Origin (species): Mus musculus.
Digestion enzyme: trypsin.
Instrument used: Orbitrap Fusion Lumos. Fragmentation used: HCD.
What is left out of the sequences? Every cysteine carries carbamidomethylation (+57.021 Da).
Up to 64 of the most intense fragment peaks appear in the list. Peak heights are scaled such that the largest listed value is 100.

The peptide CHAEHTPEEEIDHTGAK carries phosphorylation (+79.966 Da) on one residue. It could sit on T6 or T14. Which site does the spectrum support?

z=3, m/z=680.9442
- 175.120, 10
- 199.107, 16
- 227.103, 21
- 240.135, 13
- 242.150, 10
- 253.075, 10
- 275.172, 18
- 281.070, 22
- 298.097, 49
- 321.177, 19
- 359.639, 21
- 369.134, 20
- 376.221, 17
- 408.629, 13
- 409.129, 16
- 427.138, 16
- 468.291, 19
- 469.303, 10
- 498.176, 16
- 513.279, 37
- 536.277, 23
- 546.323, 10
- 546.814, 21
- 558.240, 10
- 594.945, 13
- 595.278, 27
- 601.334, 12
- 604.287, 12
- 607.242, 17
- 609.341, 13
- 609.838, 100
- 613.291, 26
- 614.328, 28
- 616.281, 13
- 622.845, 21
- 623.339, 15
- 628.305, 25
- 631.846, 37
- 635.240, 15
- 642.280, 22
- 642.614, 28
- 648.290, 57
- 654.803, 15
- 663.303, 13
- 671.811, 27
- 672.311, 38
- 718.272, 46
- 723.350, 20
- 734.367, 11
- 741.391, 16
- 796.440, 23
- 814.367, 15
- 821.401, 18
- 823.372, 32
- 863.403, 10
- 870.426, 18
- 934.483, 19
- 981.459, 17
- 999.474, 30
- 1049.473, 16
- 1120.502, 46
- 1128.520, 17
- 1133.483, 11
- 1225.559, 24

Ion(s) y5 at 513.279, y11^2 at 613.291 and y9 at 999.474: match for T6, no match for T14. Assigned site T6: CHAEHT(ph)PEEEIDHTGAK.

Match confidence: almost certain
Fragment ions: {"int PE-28": 199.107, "int PE": 227.103, "y3": 275.172, "b2": 298.097, "b6-98^2": 359.639, "b3": 369.134, "y4": 376.221, "b6^2": 408.629, "b4": 498.176, "y5": 513.279, "y11-18^2": 604.287, "a5": 607.242, "y11^2": 613.291, "y6": 628.305, "b5": 635.240, "parent-98^3": 648.290, "y12-98^2": 654.803, "b6-98": 718.272, "y7": 741.391, "y15-98^2": 823.372, "y8": 870.426, "y9-18": 981.459, "y9": 999.474, "y10": 1128.520}
Probably co-isolated: ECHLNADTVSSK/2 at m/z 680.81, with y3 321.177, b3 427.138, y8 821.401, y9 934.483